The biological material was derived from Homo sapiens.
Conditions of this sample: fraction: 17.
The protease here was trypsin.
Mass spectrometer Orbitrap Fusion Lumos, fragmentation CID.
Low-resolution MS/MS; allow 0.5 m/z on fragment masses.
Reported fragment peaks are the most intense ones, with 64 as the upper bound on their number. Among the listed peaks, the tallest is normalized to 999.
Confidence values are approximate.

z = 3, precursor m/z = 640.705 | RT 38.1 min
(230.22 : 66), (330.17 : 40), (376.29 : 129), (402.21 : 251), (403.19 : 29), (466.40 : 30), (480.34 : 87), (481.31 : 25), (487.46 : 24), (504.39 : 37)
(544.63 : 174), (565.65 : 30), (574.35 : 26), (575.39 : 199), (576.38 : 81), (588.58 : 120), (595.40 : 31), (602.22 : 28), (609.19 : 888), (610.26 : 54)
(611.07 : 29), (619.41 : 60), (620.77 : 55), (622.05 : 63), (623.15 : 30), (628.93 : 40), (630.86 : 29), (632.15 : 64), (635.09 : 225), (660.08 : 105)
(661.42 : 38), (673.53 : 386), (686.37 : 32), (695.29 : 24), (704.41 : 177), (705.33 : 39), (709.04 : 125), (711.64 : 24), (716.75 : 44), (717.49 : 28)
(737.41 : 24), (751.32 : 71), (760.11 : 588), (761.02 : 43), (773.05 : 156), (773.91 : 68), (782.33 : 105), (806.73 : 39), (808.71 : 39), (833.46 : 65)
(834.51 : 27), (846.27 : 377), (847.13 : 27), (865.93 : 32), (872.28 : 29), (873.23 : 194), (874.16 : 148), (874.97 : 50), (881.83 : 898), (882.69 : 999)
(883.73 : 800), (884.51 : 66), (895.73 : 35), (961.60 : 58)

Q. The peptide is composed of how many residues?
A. Length: 11 residues.

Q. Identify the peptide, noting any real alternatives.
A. [TMT6plex]-GDSIK[TMT6plex]QEEAQK[TMT6plex], 0.99

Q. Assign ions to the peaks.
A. 376.29 is y1 +K[TMT6plex]; 504.39 is y2 +Q; 575.39 is y3 +A; 704.41 is y4 +E; 833.46 is y5 +E; 961.60 is y6 +Q; 660.08 is y7++ +K[TMT6plex]; 760.11 is y9++ +SI; 402.21 is b2 +[TMT6plex]-GD; 602.22 is b4 +SI; 480.34 is b5++ +K[TMT6plex]; 544.63 is b6++ +Q; 609.19 is b7++ +E; 673.53 is b8++ +E; 709.04 is b9++ +A; 773.05 is b10++ +Q; 686.37 is y4-H2O; 635.09 is precursor-H2O+++; 403.19 is b2 isotope; 576.38 is y3 isotope; 705.33 is y4 isotope; 834.51 is y5 isotope

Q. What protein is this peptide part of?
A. ATR-interacting protein (ATRIP, Q8WXE1), residues 285 to 295.

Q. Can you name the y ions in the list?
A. y1, y2, y3, y4, y5, y6, y7 and y9.

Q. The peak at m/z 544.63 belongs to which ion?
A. The ion at m/z 544.63 is b6++, corresponding to the first 6 residues (GDSIKQ), charge 2+.

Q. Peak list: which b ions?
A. b2, b4, b5, b6, b7, b8, b9 and b10.